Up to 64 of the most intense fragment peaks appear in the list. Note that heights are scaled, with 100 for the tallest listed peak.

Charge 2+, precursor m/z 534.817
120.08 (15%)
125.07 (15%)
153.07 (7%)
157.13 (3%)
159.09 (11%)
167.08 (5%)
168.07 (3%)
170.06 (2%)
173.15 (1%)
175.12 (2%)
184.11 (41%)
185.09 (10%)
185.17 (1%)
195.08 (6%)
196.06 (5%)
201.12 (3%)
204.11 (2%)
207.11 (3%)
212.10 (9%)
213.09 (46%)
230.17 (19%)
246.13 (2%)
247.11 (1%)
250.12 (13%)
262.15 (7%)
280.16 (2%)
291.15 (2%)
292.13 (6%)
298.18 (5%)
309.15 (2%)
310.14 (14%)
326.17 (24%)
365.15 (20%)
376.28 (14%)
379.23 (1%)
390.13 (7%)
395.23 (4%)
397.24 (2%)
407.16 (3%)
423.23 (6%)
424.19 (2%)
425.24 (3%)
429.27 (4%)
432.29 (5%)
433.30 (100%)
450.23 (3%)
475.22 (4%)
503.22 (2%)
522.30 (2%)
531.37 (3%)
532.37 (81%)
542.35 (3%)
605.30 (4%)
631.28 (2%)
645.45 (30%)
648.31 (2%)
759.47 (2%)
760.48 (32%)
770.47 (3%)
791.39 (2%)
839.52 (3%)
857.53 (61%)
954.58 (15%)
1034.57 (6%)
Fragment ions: {"a2": 184.11, "int. PD-CO": 185.09, "b2-NH3": 195.08, "b2": 212.10, "int. PD": 213.09, "cleaved tag": 230.17, "b3-H2O": 291.15, "b3-NH3": 292.13, "b3": 309.15, "int. PPD": 310.14, "int. PDI": 326.17, "y1": 376.28, "b4-NH3": 407.16, "int. PPDI": 423.23, "int. PDIV": 425.24, "y6++": 429.27, "y2": 433.30, "int. PPDIV": 522.30, "y3": 532.37, "y4": 645.45, "y5": 760.48, "y6-H2O": 839.52, "y6": 857.53, "y7": 954.58}
Interpretation: NPPDIVGK(+229.16)
Confidence: confident, 99%
Alternatives: none close
Formula: C45[13C]4H82N11[15N]O14
Backbone bonds with an ion: 7 of 7
Precursor neutral mass: 1067.619 Da

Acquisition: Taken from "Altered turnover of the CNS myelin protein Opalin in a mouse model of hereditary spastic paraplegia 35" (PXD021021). The origin of the sample is Mus musculus. Sample conditions: material: brain myelin; mixed conditions: wild type and FA2H knockout at 6, 13 and 17 months. Proteolytic enzyme: trypsin. Instrument of acquisition: LTQ Orbitrap Velos. Processing: isotope clusters collapsed and converted to charge 1; other peaks left as measured.